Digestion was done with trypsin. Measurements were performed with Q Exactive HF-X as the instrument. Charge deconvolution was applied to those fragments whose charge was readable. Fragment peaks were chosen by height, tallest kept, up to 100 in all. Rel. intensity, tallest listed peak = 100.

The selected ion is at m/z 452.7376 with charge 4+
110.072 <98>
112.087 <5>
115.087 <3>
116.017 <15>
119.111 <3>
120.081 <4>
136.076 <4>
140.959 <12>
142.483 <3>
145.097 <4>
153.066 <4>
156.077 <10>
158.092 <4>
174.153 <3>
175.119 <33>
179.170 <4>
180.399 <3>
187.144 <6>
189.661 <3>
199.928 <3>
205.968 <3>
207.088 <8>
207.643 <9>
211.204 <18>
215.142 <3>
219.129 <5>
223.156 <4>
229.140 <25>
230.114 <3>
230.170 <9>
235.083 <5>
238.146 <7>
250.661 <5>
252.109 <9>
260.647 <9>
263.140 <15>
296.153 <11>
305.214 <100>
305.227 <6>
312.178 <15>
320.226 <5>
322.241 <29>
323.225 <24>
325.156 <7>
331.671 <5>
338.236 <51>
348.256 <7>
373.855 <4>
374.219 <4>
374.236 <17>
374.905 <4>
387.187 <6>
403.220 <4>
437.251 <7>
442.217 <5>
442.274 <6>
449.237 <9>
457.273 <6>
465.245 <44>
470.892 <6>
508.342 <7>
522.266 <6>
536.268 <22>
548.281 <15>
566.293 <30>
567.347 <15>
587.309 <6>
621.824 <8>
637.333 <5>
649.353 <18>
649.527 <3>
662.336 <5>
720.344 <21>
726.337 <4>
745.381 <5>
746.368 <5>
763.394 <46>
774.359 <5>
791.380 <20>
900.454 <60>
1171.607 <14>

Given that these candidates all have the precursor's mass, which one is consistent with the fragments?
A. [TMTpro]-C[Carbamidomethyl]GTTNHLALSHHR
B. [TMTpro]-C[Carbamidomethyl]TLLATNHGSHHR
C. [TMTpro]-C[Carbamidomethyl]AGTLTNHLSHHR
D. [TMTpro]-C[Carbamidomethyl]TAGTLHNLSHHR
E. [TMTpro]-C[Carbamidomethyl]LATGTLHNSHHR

D
The b and y ion matches total 7 for A, 7 for B, 7 for C, 12 for D and 6 for E.

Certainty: very strong, 99%
Matched peaks:
imm. H	110.072
imm. R-NH3	112.087
y1-NH3	158.092
y1	175.119
internal-TAG	230.114
internal-HN	252.109
tag ion	305.214
y2	312.178
a1	437.251
y7-NH3++	442.217
y3	449.237
b1	465.245
y4	536.268
b2-H2O	548.281
b2	566.293
y11++	621.824
b3	637.333
y5	649.353
y6-H2O	745.381
y6-NH3	746.368
y6	763.394
y7	900.454
y10	1171.607